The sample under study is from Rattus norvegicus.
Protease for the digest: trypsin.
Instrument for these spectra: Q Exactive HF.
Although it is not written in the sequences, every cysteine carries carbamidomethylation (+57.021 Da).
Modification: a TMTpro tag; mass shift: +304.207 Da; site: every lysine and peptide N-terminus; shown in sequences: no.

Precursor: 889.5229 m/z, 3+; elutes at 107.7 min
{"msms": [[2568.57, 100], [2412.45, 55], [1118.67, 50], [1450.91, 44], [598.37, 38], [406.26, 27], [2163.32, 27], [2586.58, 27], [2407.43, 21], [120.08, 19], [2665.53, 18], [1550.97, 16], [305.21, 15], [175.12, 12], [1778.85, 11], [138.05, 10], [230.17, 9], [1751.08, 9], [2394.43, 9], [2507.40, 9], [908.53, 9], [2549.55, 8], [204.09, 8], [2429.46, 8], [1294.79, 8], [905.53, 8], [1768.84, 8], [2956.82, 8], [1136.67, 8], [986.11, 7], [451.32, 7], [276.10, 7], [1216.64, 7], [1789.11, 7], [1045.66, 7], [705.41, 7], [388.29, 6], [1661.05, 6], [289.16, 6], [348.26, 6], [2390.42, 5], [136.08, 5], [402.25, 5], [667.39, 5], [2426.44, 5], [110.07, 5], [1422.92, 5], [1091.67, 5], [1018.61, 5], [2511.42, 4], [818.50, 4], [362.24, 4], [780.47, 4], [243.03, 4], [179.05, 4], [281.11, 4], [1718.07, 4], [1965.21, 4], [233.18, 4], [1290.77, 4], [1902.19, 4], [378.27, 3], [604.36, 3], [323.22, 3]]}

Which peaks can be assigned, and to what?
y1 (175.12); y2 (289.16); y3 (402.25); y5 (598.37); y11 (1216.64); b1 (406.26); b3 (604.36); b4 (705.41); b5 (818.50); b6 (905.53); b7 (1018.61); b8 (1450.91); b10 (1661.05); b11 (1718.07); b12 (1789.11); b13 (1902.19); y6-H3PO4 (667.39); y7-H3PO4 (780.47); y9-H3PO4 (908.53); y11-H3PO4 (1118.67); y12-H3PO4 (1550.97); y14-H3PO4 (1751.08); y16-H3PO4 (1965.21); y18-H3PO4 (2163.32); b14-H3PO4++ (986.11); a1 (378.27); a8 (1422.92); whole tag (305.21)

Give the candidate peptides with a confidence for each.
TPTTLSIKPLGAIS[Phospho]PVLNR (99%)